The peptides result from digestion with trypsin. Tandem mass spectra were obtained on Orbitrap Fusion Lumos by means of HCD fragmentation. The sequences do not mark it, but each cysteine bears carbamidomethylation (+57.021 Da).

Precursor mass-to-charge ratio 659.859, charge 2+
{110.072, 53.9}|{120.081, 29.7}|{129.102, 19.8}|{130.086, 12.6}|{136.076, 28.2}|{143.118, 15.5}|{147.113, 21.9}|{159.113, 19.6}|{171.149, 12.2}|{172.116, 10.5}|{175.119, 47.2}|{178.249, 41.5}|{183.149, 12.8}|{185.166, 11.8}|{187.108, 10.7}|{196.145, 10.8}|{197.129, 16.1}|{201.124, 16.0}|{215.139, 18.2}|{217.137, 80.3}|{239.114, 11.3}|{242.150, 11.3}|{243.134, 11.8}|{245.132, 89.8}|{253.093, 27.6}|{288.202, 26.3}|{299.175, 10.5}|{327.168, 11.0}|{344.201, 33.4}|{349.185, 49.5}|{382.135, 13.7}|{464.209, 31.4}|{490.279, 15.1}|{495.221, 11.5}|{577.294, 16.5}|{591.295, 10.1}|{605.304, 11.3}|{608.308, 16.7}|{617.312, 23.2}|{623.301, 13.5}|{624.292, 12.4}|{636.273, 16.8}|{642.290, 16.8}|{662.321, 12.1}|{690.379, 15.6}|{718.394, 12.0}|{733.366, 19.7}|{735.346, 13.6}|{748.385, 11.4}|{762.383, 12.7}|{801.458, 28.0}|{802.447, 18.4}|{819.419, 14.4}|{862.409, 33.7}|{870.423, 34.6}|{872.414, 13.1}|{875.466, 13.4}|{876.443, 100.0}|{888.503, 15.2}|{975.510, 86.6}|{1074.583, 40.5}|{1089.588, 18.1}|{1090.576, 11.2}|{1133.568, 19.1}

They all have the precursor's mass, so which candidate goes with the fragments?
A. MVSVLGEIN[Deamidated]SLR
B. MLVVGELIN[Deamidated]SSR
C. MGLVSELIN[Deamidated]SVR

Option B: MLVVGELIN[Deamidated]SSR.

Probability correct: 99%
Interpreted peaks: {"y1": 175.119, "y3": 349.185, "y4": 464.209, "y5": 577.294, "y6": 690.379, "y7": 819.419, "y8": 876.443, "y9": 975.510, "y10": 1074.583, "b2": 245.132, "b3": 344.201, "a2": 217.137}